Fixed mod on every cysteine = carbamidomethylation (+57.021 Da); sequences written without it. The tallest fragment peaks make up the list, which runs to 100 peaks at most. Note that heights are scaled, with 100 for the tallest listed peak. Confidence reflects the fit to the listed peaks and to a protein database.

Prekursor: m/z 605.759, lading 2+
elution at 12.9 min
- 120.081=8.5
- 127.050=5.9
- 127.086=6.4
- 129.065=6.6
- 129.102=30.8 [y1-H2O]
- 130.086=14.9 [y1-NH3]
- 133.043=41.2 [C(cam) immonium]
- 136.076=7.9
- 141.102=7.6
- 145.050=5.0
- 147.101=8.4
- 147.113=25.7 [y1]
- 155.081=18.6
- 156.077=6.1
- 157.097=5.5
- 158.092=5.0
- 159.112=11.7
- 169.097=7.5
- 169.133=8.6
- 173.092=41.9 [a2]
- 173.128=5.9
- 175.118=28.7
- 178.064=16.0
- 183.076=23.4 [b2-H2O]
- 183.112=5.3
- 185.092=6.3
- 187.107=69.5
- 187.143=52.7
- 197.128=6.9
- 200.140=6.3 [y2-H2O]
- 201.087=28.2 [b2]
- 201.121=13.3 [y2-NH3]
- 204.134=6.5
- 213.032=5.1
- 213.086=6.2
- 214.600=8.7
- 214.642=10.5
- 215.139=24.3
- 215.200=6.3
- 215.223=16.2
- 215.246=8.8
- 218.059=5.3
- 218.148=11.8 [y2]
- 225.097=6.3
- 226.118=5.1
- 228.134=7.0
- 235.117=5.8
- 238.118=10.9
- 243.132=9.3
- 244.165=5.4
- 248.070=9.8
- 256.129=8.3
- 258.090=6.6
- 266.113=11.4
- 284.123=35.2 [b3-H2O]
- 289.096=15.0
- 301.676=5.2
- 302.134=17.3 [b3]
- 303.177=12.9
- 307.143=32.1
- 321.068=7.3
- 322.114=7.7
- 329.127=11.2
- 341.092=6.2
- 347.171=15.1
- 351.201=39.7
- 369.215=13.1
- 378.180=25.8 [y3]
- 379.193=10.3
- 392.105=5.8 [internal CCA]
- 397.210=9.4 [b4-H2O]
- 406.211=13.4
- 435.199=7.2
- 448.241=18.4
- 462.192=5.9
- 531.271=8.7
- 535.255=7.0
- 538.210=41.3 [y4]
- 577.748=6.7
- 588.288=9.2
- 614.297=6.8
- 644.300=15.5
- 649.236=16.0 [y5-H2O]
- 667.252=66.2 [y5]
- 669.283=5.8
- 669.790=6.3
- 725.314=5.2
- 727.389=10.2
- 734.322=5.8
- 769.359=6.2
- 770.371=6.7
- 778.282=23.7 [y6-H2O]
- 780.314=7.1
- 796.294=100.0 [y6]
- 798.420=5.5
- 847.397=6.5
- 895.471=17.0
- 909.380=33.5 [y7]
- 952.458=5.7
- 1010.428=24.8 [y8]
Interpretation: EATLEECCAK (confidence 99%)
Modifications: only the fixed ones; Bond coverage: 8 of 9; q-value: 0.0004; Protein: Albumin (ALB, P02769); Location: 377-386; Species: Bos taurus; Observed mass: 1209.503 Da; Specificity: one end was not made by the enzyme

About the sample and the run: The biological material was derived from Mus musculus. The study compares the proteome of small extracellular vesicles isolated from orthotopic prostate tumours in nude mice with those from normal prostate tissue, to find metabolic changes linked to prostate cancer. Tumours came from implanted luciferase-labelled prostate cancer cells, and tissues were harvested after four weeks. Recorded for this sample: material: prostate tissue small extracellular vesicles; extract: ultracentrifugation with iodixanol density cushion. The proteins had been digested by trypsin. Instrument: Q Exactive HF (fragmentation by HCD).